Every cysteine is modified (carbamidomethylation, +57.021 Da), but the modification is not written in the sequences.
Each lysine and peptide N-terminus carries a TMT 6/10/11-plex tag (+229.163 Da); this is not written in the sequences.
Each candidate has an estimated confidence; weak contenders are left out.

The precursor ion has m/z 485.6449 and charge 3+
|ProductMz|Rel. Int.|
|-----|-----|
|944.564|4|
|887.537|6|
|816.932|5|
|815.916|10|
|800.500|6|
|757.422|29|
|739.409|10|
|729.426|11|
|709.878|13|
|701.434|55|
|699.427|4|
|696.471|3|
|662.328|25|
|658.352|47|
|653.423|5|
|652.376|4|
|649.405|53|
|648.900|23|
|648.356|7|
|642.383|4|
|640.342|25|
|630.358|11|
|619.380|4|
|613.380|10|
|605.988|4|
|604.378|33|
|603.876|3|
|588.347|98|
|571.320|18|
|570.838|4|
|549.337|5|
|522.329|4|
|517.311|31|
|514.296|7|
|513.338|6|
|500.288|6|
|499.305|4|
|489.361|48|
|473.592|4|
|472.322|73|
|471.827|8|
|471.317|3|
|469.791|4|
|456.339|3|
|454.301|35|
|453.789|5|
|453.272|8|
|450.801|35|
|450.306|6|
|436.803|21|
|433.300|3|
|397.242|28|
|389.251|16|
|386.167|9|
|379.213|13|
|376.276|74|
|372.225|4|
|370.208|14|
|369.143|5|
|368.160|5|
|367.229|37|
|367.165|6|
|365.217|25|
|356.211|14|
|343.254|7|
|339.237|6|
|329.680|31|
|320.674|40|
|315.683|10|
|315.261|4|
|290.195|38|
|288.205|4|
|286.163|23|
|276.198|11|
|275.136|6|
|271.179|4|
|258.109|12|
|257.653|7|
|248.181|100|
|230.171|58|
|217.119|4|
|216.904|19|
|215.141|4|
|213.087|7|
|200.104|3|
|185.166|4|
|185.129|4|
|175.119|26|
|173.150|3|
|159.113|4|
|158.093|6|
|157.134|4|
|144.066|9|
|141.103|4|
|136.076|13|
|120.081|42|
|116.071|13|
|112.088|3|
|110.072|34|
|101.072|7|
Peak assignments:
ion	m/z
H immonium	110.072
F immonium	120.081
cleaved tag	230.171
b2++	257.653
a1	339.237
b1	367.229
y1	376.276
y6++	471.317
y2	489.361
b2	514.296
Candidate: HFELPILK (80%)
Observed mass: 1453.913 Da
Looks chimeric with: HFGSVIAQTIR/3 at m/z 486.62, with y1 175.119, y2 288.205, y3 389.251, y4 517.311, b3 571.320, y5 588.347, b4 658.352, y6 701.434, b5 757.422, y7 800.500, y8 887.537

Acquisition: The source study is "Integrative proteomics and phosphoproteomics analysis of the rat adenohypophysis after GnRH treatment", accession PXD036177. Species of origin: Rattus norvegicus. The sample: material: adenohypophysis; multiplexed conditions: negative control and GnRH (gonadorelin) treated. Digestion protease: trypsin. These are HCD spectra acquired on Q Exactive HF.